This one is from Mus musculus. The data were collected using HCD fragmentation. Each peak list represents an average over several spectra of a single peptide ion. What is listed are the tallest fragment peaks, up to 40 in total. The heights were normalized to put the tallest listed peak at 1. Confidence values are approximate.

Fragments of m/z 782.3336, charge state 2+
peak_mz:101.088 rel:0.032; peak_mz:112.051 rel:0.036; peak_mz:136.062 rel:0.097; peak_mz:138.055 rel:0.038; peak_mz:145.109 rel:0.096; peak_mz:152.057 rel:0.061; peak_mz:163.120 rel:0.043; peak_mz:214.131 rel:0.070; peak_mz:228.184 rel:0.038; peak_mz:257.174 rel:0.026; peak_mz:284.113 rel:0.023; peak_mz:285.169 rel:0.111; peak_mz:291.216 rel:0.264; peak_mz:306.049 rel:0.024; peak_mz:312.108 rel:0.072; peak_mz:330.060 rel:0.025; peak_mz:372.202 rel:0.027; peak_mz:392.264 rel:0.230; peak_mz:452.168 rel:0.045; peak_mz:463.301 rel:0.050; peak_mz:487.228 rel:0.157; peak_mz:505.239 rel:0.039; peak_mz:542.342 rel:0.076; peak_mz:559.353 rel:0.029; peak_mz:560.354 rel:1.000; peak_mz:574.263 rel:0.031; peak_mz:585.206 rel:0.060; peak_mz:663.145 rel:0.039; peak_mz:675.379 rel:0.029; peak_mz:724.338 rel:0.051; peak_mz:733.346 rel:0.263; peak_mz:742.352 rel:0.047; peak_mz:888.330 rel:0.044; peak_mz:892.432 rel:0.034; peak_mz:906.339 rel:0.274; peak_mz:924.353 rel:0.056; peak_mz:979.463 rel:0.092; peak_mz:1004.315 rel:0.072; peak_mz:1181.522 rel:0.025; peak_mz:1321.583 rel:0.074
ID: (itraq4)-S(ph)ASDSGC(cam)DPATK(itraq4)
P(correct): 99%
Also possible: none in contention
Modified residues: an iTRAQ 4-plex tag on the N-terminus, phosphorylation on S1, carbamidomethylation on C7 and an iTRAQ 4-plex tag on K12 | From protein: Lysine-specific demethylase 3B (Kdm3b, Q6ZPY7)
Peak assignments: 560.354: y4, 906.339: b8-H3PO4, 291.216: y1, 733.346: precursor-H3PO4++, 392.264: y2, 487.228: b4-H3PO4, 285.169: b2-H3PO4, 145.109: intact tag, 979.463: y8, 542.342: y4-H2O, 1004.315: b8, 312.108: b1, 585.206: b4, 463.301: y3, 452.168: b3-H2O, 892.432: y7, 574.263: b5-H3PO4, 675.379: y5, 372.202: b3-H3PO4, 1181.522: y10, 284.113: a1